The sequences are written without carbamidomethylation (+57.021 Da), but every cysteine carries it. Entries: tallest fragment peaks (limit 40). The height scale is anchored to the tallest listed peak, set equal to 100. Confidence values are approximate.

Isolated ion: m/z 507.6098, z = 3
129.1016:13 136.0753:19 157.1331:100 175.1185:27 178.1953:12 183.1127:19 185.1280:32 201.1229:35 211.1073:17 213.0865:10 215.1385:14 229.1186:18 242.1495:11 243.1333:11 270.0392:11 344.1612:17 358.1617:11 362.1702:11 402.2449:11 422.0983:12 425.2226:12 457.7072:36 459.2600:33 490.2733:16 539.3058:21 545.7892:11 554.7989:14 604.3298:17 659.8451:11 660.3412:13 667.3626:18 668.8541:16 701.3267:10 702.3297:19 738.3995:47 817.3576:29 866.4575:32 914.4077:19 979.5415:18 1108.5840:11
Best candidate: ALEVELQAQHNLR (confidence 99%)
Modified residues: none | Formula: C65H109N21O21 | Mass error: -2.0 ppm | Matched intensity: 67% | Bonds covered: 10 of 12 | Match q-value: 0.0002 | Cleavage: one end was not made by the enzyme | Order taken from the database: A1-L2, N11-L12
Peak annotations:
129.1016 13 none
136.0753 19 none
157.1331 100 a_2
175.1185 27 y_1
178.1953 12 none
183.1127 19 none
185.1280 32 b_2
201.1229 35 EV-CO internal
211.1073 17 EV-H2O internal
213.0865 10 none
215.1385 14 LE-CO internal
229.1186 18 EV internal
242.1495 11 LQ internal
243.1333 11 LE internal
270.0392 11 none
344.1612 17 none
358.1617 11 EVE internal
362.1702 11 none
402.2449 11 y_3
422.0983 12 none
425.2226 12 y_7-NH3 2+
457.7072 36 none
459.2600 33 none
490.2733 16 y_8 2+
539.3058 21 y_4
545.7892 11 y_9-H2O 2+
554.7989 14 y_9 2+
604.3298 17 y_10 2+
659.8451 11 y_11-H2O 2+
660.3412 13 y_11-NH3 2+
667.3626 18 y_5
668.8541 16 y_11 2+
701.3267 10 none
702.3297 19 none
738.3995 47 y_6
817.3576 29 none
866.4575 32 y_7
914.4077 19 none
979.5415 18 y_8
1108.5840 11 y_9

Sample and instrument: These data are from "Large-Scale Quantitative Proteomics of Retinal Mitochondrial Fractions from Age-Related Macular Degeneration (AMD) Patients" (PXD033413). The sample was taken from Homo sapiens. Peptides were produced with trypsin as the protease. Instrument = Orbitrap Fusion Lumos.